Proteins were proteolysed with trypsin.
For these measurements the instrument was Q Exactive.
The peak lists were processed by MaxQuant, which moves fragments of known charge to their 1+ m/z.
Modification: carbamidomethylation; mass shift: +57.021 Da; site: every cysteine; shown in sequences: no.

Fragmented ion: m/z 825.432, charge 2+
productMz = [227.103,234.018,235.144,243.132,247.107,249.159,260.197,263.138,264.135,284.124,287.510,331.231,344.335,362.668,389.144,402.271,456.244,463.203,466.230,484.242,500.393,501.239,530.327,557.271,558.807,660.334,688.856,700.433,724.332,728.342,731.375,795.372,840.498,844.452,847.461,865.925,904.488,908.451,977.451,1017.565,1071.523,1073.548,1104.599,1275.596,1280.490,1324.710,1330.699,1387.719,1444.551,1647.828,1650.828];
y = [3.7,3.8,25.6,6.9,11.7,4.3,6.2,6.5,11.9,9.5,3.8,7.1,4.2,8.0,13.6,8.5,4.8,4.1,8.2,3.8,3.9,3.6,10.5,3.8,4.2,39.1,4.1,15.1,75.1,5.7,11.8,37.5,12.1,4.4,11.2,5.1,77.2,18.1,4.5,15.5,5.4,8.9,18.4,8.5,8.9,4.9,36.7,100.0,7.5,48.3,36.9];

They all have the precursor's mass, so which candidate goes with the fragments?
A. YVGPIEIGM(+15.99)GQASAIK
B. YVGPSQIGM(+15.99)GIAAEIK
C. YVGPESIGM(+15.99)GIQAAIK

Best fit: C

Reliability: 99%
Peak assignments:
227.103	internal PE
235.144	a2
260.197	y2
263.138	b2
284.124	internal GPE
331.231	y3
402.271	y4
484.242	internal PESIG
530.327	y5
700.433	y7
847.461	y8
904.488	y9
1017.565	y10
1104.599	y11
1330.699	y13
1387.719	y14